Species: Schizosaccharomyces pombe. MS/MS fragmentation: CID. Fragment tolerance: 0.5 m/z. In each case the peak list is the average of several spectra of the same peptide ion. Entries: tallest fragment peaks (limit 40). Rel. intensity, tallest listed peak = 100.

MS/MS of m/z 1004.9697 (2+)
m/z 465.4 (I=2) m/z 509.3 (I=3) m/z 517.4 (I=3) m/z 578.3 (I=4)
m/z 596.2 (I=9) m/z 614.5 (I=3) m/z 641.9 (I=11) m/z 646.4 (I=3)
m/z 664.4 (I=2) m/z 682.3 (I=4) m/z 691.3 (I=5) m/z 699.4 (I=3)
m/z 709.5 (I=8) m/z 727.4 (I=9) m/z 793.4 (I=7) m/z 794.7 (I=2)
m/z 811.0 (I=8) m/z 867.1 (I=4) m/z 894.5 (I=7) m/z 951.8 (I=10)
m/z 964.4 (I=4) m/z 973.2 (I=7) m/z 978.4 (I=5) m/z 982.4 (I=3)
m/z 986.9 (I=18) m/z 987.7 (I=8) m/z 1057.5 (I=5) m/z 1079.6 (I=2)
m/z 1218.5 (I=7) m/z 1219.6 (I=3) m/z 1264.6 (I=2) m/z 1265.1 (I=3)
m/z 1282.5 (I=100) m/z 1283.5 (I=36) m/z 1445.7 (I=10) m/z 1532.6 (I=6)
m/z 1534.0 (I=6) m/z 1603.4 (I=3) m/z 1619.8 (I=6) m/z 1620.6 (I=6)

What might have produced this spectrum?
YLISSYPQYTM[+15.9949]EDLNR, confident, 99%

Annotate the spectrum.
517.4 [y4]; 646.4 [y5]; 793.4 [y6]; 894.5 [y7]; 1057.5 [y8]; 1282.5 [y10]; 641.9 [y10++]; 1445.7 [y11]; 1532.6 [y12]; 1619.8 [y13]; 867.1 [y14++]; 727.4 [b6]; 1264.6 [y10-H2O]; 709.5 [b6-H2O]; 699.4 [a6]; 1283.5 [y10 isotope]